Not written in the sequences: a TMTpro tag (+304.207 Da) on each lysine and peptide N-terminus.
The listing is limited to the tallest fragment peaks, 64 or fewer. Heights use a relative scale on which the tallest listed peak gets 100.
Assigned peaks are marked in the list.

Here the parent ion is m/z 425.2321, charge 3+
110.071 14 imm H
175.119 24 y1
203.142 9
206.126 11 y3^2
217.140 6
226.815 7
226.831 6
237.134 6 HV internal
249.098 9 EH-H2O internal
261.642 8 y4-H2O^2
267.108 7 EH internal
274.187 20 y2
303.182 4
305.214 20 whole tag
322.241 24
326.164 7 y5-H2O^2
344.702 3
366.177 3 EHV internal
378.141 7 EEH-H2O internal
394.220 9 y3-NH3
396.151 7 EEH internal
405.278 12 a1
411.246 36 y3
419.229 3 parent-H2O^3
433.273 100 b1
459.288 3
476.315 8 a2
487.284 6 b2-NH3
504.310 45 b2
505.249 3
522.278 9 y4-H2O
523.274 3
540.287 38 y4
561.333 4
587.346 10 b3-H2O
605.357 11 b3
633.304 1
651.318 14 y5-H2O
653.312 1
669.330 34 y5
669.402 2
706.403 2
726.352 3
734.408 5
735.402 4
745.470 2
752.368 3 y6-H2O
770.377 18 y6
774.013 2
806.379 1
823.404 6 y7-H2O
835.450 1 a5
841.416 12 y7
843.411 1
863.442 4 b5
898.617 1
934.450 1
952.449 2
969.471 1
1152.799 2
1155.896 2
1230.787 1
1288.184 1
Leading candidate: QATEEHVR, very strong, 99%
Modified residues: only the fixed ones
Molecular formula: C47[13C]7H89N15[15N]2O18
Error: -0.2 ppm
Intensity explained: 83%
Neutral mass: 1272.674 Da
Residues whose order the peaks leave open: none

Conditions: Protein digestion was performed with trypsin. The mass spectrometer was Orbitrap Fusion Lumos.